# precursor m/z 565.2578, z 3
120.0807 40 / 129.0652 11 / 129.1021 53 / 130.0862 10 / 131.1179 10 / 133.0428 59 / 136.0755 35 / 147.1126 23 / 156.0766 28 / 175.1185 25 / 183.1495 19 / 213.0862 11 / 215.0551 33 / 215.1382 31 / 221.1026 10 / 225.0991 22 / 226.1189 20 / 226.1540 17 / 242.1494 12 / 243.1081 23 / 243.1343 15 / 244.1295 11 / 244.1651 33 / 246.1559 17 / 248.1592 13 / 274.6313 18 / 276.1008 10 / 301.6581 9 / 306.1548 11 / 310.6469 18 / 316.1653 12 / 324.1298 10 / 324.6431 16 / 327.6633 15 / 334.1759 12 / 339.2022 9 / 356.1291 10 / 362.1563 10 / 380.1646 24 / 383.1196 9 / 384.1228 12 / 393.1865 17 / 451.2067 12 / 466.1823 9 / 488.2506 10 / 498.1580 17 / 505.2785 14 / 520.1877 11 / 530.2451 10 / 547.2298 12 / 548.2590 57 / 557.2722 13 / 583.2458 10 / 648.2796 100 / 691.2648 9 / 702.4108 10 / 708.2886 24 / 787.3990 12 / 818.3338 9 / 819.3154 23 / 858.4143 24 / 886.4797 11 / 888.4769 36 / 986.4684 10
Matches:
1. KPDFC[Carbamidomethyl]PLQC[Carbamidomethyl]PAHSH (almost certain, 99%)
PTMs: carbamidomethylation on C5 and carbamidomethylation on C9
Backbone bonds with an ion: 10 of 13
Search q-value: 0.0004
Specificity: one end was not made by the enzyme
Peak assignments:
* 120.0807 = immonium F
* 133.0428 = immonium C(cam)
* 156.0766 = y1
* 225.0991 = y2-18
* 226.1540 = b2
* 243.1081 = y2
* 274.6313 = y5^2+
* 306.1548 = internal PAH
* 324.6431 = b5^2+
* 339.2022 = internal PLQ
* 362.1563 = y3-18
* 380.1646 = y3
* 393.1865 = internal PAHS
* 451.2067 = y4
* 466.1823 = internal C[Carbamidomethyl]PAH
* 488.2506 = b4
* 520.1877 = internal PDFC[Carbamidomethyl]
* 530.2451 = y5-18
* 548.2590 = y5
* 648.2796 = b5
* 708.2886 = y6
* 818.3338 = y7-18
* 819.3154 = y7-17
* 858.4143 = b7
* 986.4684 = b8

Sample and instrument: Sample: Mus musculus. Sample details: material: prostate tissue small extracellular vesicles; extract: ultracentrifugation with iodixanol density cushion. Digest: trypsin. Peptides were fragmented with HCD and the spectra were recorded on Q Exactive HF.